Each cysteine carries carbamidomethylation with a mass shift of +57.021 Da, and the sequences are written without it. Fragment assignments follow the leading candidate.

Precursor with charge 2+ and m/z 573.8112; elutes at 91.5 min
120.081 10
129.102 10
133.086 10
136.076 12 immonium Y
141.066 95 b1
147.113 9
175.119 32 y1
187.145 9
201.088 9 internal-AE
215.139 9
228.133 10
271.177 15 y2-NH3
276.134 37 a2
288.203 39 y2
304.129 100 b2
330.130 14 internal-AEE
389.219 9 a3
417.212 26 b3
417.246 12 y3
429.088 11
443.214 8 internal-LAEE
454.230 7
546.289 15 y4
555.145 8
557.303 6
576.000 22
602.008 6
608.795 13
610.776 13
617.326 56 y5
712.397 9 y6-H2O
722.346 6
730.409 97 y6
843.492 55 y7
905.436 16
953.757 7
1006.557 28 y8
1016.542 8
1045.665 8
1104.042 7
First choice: [Carbamyl]-PYILAEELR (confident)
Mods: carbamylation on the N-terminus; Cleavages seen: 8 of 8; Organism: Homo sapiens; Precursor neutral mass: 1145.608 Da; Residues the ladder does not order: none

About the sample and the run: Source organism: Homo sapiens. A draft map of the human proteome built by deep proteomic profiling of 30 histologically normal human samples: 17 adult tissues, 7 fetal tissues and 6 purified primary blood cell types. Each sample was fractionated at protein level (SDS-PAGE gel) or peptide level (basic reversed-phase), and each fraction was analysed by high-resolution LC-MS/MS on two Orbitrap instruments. Conditions of this sample: clinical group: histologically normal; time: adult; material: heart; extract: basic reversed-phase peptide fractionation; method: basic reversed-phase fractionation, LTQ Orbitrap Elite; fraction: 06. Proteolytic enzyme: trypsin. For these spectra the fragmentation method was HCD.